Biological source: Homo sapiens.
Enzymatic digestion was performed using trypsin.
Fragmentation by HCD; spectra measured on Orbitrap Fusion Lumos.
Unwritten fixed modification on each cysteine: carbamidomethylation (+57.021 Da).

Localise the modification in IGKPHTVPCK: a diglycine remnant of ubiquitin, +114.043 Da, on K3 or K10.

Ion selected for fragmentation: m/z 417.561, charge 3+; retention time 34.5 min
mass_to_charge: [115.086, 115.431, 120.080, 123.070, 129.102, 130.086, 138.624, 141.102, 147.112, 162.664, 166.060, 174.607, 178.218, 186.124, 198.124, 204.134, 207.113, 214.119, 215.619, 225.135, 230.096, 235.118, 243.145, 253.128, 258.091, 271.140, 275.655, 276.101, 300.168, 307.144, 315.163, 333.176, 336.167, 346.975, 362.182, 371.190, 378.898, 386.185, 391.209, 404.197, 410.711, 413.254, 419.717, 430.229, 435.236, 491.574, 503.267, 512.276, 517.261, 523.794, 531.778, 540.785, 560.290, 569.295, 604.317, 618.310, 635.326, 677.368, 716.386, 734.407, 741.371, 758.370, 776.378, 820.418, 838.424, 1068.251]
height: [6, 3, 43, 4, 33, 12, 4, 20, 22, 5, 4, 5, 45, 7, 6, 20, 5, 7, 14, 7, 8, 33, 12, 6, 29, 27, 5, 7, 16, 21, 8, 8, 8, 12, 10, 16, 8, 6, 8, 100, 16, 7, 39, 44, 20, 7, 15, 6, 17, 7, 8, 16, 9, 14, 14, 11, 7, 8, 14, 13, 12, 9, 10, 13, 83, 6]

The modification is placed on K3, which gives IGK[+114.0429]PHTVPCK. A modification at K3 accounts for y3+ at 404.197, y7++ at 419.717 and y7+ at 838.424, whereas one at K10 does not.

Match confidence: near certain
Assignments: y1+ at 147.112, y2+ at 307.144, y3+ at 404.197, y4+ at 503.267, y5+ at 604.317, y6+ at 741.371, y6++ at 371.190, y7+ at 838.424, y7++ at 419.717, y8++ at 540.785, y9++ at 569.295, b3+ at 413.254, y1-H2O+ at 129.102, y1-NH3+ at 130.086, y3-H2O+ at 386.185, y6-H2O++ at 362.182, y7-H2O+ at 820.418, y7-H2O++ at 410.711, y8-H2O++ at 531.778, y9-H2O++ at 560.290, b3-H2O++ at 198.124, int PC-CO at 230.096, int PH at 235.118, int PC at 258.091, int GK[+114.0429] at 300.168, int PHT at 336.167, int PHTV at 435.236